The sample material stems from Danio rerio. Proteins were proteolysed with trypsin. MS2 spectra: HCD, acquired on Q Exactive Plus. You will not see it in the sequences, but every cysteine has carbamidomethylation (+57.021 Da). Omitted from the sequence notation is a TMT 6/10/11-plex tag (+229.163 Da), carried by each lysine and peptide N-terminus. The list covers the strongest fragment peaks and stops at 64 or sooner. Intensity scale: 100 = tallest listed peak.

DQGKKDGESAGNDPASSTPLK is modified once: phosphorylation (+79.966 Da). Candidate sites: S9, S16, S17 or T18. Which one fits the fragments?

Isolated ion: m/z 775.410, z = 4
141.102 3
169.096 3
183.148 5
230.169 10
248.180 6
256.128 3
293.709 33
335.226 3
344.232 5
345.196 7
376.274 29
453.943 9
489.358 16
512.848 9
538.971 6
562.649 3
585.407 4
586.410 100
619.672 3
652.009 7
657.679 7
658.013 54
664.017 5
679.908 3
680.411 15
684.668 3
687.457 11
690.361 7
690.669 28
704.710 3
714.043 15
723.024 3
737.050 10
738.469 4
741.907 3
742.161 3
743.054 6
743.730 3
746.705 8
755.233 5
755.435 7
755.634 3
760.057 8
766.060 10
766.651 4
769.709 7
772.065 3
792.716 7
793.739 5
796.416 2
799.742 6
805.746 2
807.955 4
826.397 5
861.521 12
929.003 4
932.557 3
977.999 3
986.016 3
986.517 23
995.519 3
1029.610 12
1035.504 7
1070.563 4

It sits on S9: DQGKKDGES[+79.9663]AGNDPASSTPLK. Supporting ion data: b13^3 at 690.669, y6 at 861.521 and y8 at 1029.610. Fit: S9, not S16. Ion evidence (b13^3 at 690.669, y6 at 861.521 and y8 at 1029.610) fits S9, not S17. b13^3 at 690.669, y6 at 861.521 and y8 at 1029.610 can be explained by S9 but not by T18.

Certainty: 99%
Ions assigned:
376.274 y1
489.358 y2
586.410 y3
293.709 y3^2
687.457 y4
344.232 y4^2
861.521 y6
932.557 y7
1029.610 y8
345.196 b1
680.411 b6^2
453.943 b6^3
977.999 b12^2
1035.504 b13^2
690.669 b13^3
723.024 b14^3
746.705 b15^3
335.226 y4-18^2
807.955 b9-98^2
929.003 b12-98^2
986.517 b13-98^2
1070.563 b15-98^2
141.102 PA-28 internal
169.096 PA internal
256.128 PAS internal
230.169 intact tag